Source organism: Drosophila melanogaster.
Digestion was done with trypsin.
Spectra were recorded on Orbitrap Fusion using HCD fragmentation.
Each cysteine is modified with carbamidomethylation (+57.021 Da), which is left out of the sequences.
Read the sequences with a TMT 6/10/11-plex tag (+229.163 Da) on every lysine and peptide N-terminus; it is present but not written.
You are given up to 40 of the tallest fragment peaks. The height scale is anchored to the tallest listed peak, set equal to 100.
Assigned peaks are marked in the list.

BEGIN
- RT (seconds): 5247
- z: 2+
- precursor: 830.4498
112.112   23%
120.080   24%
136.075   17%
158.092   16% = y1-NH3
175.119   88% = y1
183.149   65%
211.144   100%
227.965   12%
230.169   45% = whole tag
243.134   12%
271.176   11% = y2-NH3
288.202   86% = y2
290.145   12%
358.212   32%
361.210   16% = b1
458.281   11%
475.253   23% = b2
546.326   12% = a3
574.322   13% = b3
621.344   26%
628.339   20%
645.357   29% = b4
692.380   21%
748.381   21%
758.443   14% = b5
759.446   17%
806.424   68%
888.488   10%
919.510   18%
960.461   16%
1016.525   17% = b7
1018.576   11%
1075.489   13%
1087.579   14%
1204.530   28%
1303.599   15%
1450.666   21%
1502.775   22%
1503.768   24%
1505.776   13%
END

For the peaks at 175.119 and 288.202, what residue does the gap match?
Observed 113.083, residue mass 113.084, matched to leucine or isoleucine (L/I).

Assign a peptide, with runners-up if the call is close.
MNVALEELQDLR
Certainty: secure

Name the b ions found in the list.
b1, b2, b3, b4, b5 and b7.

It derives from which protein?
Dynein heavy chain, cytoplasmic (Dhc64C, P37276), residues 1309 to 1320.

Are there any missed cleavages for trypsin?
None present.